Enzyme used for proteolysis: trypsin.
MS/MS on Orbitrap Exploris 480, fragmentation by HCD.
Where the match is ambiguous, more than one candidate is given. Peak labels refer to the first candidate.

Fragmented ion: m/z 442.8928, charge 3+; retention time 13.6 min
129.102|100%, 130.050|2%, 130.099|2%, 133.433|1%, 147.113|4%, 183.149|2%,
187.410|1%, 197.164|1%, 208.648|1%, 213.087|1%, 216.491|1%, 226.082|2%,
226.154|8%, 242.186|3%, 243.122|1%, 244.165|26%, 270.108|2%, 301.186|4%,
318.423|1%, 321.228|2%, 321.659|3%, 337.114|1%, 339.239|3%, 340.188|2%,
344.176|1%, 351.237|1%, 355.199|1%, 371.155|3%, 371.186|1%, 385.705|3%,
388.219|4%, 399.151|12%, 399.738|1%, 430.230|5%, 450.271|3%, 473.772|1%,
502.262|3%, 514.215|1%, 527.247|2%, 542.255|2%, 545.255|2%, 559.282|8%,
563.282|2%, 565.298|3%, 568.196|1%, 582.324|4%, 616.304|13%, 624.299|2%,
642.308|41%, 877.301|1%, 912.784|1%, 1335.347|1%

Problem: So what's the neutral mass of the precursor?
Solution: In daltons, 1325.657, from (m/z − 1.00728) × 3.

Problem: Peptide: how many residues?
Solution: 13 amino acid residues.

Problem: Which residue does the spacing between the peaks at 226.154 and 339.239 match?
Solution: The distance between the peaks is 113.085, which fits the residue mass of leucine or isoleucine (L/I), 113.084.

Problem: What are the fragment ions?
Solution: 129.102 y1-H2O, 244.165 y2, 616.304 y7, 226.154 b2, 559.282 y6, 582.324 b5, 388.219 y4, 301.186 y3, 147.113 y1, 339.239 b3, 565.298 b5-NH3, 502.262 y5, 450.271 b4-H2O, 321.228 b3-H2O, 542.255 b11^2, 340.188 int. PIE, 243.122 y5-NH3^2

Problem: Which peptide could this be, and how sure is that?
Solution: KPIENEGGNSGPK (0.99)

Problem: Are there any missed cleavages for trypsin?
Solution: There are none.